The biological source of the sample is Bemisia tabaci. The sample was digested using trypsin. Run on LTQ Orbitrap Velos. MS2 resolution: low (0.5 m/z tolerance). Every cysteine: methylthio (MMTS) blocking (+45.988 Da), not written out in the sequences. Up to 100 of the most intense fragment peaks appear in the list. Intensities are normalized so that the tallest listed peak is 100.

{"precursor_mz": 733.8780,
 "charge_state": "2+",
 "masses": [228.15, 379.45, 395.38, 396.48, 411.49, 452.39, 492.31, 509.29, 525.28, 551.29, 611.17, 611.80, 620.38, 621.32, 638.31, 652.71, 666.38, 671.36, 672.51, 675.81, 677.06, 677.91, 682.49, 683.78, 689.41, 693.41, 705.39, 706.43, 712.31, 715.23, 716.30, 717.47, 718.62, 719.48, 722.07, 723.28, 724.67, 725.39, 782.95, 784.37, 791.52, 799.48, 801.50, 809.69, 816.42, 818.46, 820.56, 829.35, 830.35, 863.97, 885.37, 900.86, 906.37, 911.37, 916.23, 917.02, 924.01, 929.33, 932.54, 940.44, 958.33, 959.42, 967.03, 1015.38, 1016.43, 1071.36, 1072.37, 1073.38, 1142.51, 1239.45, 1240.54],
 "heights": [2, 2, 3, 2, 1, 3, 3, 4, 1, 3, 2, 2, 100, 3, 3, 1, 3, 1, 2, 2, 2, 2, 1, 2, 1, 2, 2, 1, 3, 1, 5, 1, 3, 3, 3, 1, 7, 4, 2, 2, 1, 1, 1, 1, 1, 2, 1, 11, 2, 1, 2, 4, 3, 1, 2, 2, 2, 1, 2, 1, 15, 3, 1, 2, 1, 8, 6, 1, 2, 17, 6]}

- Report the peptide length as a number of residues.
  The peptide is 13 residues long.

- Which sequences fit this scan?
  - LNPALEYDVGTFK	secure, 99%

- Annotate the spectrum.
  - 395.38: y3
- 452.39: y4
- 492.31: b5-17
- 509.29: b5
- 551.29: y5
- 620.38: y11(2+) or b6-18
- 638.31: b6
- 666.38: y6
- 829.35: y7
- 830.35: y7 isotope
- 958.33: y8
- 959.42: y8 isotope
- 1015.38: b9
- 1016.43: b9 isotope
- 1071.36: y9
- 1142.51: y10
- 1239.45: y11
- 1240.54: y11 isotope

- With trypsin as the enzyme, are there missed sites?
  No site was missed.